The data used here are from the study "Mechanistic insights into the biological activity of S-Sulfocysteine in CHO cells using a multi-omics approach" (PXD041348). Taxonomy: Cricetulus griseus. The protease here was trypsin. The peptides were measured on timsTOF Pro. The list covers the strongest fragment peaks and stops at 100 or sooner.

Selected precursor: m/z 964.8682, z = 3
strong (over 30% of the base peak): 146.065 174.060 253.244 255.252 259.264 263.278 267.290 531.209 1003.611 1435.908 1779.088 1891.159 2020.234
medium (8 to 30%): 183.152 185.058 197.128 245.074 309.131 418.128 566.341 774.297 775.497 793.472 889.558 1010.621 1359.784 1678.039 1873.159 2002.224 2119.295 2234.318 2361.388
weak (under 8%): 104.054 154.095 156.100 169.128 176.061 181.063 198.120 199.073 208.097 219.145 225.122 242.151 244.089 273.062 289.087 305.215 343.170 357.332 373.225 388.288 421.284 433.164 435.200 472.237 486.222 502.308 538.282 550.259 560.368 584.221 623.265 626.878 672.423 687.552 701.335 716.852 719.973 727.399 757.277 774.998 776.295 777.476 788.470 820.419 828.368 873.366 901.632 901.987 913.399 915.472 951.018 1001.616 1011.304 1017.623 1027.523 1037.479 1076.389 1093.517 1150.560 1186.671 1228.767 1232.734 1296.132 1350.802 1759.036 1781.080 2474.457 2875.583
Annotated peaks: y2 566.341, y4 793.472, y6 1003.611, y6^2+ 502.308, y7 1435.908, y8^2+ 774.998, y9 1678.039, y10 1779.088, y12 2020.234, y12^2+ 1010.621, y13 2119.295, y14 2234.318, b1 174.060, b2 289.087, b3 418.128, b4 531.209, b6 774.297, b7 873.366, y12-H2O 2002.224, y12-H2O^2+ 1001.616, b6-NH3 757.277, a1 146.065, internal QLTE 472.237, internal DELQ 486.222, Imm-M 104.054, intact tag 305.215
Assignment: (+42.01)-MDELQDVQLTEIK(+304.21)PLLNDK(+304.21) (secure, 99%)
Chemical formula: C115[13C]14H216N26[15N]4O41S
Calculated monoisotopic mass: 2891.5811 Da
Precursor error: +0.6 ppm
Share of listed intensity explained: 39%
Neutral mass: 2891.583 Da
Order not fixed by the main ion series: Q8-L9, P14-L15, L16-N17, D18-K19